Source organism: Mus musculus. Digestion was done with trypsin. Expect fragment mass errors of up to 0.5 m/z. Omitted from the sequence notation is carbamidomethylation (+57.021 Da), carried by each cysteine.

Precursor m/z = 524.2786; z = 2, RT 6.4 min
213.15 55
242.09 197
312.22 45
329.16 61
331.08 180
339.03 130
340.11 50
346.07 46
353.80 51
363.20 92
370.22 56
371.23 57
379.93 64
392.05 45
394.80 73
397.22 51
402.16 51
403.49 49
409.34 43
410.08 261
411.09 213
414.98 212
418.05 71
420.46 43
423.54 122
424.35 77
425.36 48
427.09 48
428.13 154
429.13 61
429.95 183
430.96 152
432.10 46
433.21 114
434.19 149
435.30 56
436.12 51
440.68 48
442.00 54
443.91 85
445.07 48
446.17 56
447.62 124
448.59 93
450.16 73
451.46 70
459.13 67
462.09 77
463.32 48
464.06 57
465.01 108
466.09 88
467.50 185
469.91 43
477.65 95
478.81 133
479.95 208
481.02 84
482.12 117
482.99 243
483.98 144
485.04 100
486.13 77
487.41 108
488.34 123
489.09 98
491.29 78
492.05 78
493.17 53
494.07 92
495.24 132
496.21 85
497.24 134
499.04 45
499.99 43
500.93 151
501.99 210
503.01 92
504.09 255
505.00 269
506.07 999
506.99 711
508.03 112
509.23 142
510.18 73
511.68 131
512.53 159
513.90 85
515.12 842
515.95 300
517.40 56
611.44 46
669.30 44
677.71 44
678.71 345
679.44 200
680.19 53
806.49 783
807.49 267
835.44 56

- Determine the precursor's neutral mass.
  1046.543 Da, found by subtracting 1.00728 from the m/z and multiplying the difference by 2.

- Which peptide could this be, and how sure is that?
  LQQMLASEK (prob. 95%)

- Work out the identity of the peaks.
  242.09 = b2 | 363.20 = y3 | 370.22 = b3 | 434.19 = y4 | 435.30 = y4 iso1 | 515.12 = p-H2O++ | 678.71 = y6 | 806.49 = y7 | 807.49 = y7 iso1

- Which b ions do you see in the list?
  b2 and b3.

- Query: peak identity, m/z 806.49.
  m/z 806.49 is labelled y7, which refers to the last 7 residues (QMLASEK), charge 1+.